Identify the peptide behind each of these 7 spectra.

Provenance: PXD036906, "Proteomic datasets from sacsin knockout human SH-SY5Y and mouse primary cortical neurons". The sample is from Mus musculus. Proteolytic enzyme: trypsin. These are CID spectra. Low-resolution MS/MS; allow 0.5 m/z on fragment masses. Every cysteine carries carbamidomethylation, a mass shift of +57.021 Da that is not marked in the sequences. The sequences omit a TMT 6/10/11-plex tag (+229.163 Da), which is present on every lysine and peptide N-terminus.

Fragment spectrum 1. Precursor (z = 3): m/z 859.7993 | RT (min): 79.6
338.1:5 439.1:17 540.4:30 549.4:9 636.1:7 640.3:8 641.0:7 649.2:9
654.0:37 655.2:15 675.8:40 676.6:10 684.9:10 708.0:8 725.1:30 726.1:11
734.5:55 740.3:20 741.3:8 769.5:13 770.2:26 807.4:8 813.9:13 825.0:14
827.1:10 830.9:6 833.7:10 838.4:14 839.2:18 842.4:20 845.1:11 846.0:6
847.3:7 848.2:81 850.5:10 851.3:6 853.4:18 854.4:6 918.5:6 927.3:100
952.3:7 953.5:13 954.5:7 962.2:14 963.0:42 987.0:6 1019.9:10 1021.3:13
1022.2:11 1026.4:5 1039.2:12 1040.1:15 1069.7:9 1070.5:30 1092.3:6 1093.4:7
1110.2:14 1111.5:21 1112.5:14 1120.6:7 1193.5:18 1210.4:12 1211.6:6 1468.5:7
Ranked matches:
- VLAGAVIGDGQSAVASNIANTTYR (confident, 99%)
Bond coverage: 14 of 23
Peak assignments: y2 338.1, y3 439.1, y5 654.0, y6 725.1, y7 838.4, y8 952.3, y9 1039.2, y10 1110.2, b6 740.3, b7 853.4, b11 1210.4, b12²⁺ 649.2, b13²⁺ 684.9, b14²⁺ 734.5, b15²⁺ 770.2, b16²⁺ 813.9, b18²⁺ 927.3, b19²⁺ 963.0, b20²⁺ 1019.9, b21²⁺ 1070.5, b22²⁺ 1120.6, y5-H2O 636.1, y9-H2O 1021.3, y10-H2O 1092.3, y10-NH3 1093.4, b12-H2O²⁺ 640.3, b13-H2O²⁺ 675.8, b19-H2O²⁺ 953.5, b22-H2O²⁺ 1111.5, y5 iso1 655.2, y6 iso1 726.1, b6 iso1 741.3, b7 iso1 854.4, y9-H2O iso1 1022.2

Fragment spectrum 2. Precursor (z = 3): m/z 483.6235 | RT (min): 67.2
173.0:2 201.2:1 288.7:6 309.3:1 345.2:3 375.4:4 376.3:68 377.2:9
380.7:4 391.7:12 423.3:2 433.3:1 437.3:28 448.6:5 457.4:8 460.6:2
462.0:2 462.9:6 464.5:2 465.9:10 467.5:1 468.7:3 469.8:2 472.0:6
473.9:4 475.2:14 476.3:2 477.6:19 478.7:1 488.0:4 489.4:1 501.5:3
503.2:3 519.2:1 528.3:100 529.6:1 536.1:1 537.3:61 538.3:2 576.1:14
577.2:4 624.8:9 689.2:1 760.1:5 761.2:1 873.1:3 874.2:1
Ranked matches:
- ATTPCITVK (confident, 98%)
Bond coverage: 5 of 8
Peak assignments: y1 376.3, y2 475.2, y3 576.1, y3²⁺ 288.7, y4²⁺ 345.2, y6²⁺ 473.9, b3 503.2, b5 760.1, b5²⁺ 380.7, b6 873.1, b6²⁺ 437.3, b8²⁺ 537.3, b8-H2O²⁺ 528.3, precursor-H2O³⁺ 477.6, y1 iso1 377.2, y2 iso1 476.3, y3 iso1 577.2, b5 iso1 761.2, b6 iso1 874.2

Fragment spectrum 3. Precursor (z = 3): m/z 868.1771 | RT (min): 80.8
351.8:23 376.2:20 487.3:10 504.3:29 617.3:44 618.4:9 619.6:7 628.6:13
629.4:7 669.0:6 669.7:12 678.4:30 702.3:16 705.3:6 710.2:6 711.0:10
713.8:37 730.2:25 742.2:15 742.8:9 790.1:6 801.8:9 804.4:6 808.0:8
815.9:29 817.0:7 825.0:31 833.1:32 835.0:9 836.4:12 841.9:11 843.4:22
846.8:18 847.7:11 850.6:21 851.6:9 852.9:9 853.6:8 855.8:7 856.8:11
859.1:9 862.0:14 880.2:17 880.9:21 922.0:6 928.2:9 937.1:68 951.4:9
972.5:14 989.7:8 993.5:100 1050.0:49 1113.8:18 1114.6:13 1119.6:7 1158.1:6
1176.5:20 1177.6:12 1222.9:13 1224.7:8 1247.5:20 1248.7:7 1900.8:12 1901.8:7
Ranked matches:
- KDPQGNGTVAGFELLLQK (confident, 99%)
Bond coverage: 11 of 17
Peak assignments: y1 376.2, y2 504.3, y3 617.3, y4 730.2, y5 843.4, y6 972.5, y7 1119.6, y8 1176.5, y9 1247.5, y16 1900.8, y16²⁺ 951.4, b2 702.3, b2²⁺ 351.8, b8²⁺ 628.6, b9²⁺ 678.4, b10²⁺ 713.8, b11²⁺ 742.2, b12²⁺ 815.9, b13²⁺ 880.9, b14²⁺ 937.1, b15²⁺ 993.5, b16²⁺ 1050.0, b17²⁺ 1113.8, y2-NH3 or y6²⁺ 487.3, b9-NH3²⁺ or b9-H2O²⁺ 669.7, precursor-H2O³⁺ 862.0, y3 iso1 618.4, y8 iso1 1177.6, y9 iso1 1248.7, y16 iso1 1901.8

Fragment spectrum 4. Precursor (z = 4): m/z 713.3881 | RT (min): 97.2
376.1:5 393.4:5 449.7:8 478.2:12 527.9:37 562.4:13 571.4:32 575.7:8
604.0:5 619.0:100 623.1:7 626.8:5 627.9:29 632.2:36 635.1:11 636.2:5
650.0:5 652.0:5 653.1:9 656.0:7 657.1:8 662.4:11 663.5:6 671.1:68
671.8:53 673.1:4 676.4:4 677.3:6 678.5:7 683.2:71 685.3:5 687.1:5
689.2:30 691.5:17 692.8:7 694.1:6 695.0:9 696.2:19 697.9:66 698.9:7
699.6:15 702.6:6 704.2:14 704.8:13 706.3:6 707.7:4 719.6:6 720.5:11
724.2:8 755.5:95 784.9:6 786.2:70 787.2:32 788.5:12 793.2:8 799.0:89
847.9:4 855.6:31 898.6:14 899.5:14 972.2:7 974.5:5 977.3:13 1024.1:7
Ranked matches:
- GPSADGALGVSISAPGGAIASVPNWTLR (fairly confident, 90%)
Bond coverage: 7 of 27
Peak assignments: y5 689.2, y6 786.2, y16²⁺ 799.0, y17²⁺ 855.6, y20²⁺ 977.3, b5 657.1, b12²⁺ 627.9, b18²⁺ 847.9, b6-H2O 696.2, b14-H2O²⁺ 697.9, y15²⁺ or b15²⁺ 755.5, b8 or y18²⁺ 898.6, y6 iso1 787.2

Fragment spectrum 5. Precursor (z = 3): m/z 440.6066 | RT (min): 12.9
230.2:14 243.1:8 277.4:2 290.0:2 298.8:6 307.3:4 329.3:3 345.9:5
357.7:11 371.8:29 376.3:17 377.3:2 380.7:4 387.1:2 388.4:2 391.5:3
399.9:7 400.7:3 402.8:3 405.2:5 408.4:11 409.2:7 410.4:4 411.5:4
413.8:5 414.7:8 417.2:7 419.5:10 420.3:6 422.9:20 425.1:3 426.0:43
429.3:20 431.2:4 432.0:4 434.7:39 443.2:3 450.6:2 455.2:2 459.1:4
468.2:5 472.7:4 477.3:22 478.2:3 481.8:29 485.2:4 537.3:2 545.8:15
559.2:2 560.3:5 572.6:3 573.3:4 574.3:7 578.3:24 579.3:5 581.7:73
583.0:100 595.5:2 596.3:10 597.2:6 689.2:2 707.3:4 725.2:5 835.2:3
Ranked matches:
- VRQETTK (confident, 99%)
Bond coverage: 6 of 6
Peak assignments: y1 376.3, y2 477.3, y3 578.3, y4 707.3, b1 329.3, b2 485.2, b4²⁺ 371.8, y3-H2O 560.3, b3-NH3 596.3, precursor-H2O³⁺ 434.7, y1 iso1 377.3, y2 iso1 478.2, y3 iso1 579.3

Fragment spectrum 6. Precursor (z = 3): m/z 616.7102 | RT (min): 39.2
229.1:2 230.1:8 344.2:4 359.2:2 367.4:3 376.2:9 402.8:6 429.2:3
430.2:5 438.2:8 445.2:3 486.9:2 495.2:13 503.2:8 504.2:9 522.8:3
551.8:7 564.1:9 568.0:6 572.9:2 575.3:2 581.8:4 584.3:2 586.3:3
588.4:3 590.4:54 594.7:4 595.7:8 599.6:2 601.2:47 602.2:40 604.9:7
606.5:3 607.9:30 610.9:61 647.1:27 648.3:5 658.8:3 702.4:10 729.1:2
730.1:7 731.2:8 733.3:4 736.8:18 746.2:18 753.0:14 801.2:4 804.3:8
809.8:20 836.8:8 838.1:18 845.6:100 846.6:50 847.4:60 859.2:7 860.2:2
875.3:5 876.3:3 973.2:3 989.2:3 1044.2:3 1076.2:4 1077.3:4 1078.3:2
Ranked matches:
- NTSDVINAAKK (confident, 99%)
Bond coverage: 10 of 10
Peak assignments: y1 376.2, y2 733.3, y3 804.3, y5²⁺ 495.2, y6²⁺ 551.8, y7²⁺ 601.2, y8²⁺ 658.8, y9²⁺ 702.4, y10²⁺ 753.0, b1 344.2, b2 445.2, b4 647.1, b5 746.2, b6 859.2, b6²⁺ 430.2, b7 973.2, b8²⁺ 522.8, b10²⁺ 736.8, a3 504.2, precursor-H2O³⁺ 610.9, b4 iso1 648.3, b6 iso1 860.2

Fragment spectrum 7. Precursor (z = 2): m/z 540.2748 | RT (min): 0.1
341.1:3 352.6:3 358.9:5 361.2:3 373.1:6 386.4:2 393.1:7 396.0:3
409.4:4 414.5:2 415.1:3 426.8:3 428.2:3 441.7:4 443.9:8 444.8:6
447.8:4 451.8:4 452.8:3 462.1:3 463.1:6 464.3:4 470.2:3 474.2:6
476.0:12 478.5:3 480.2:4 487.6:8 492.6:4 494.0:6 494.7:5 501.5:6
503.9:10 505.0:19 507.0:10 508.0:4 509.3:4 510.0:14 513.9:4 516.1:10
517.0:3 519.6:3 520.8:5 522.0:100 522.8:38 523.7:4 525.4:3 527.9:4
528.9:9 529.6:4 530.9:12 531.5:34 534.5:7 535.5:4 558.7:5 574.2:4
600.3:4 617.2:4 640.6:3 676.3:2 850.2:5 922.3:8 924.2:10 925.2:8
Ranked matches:
- YSHSNSR (fairly confident, 90%)
Bond coverage: 3 of 6
Peak assignments: b1 393.1, b2 480.2, b3 617.2, precursor-H2O²⁺ 531.5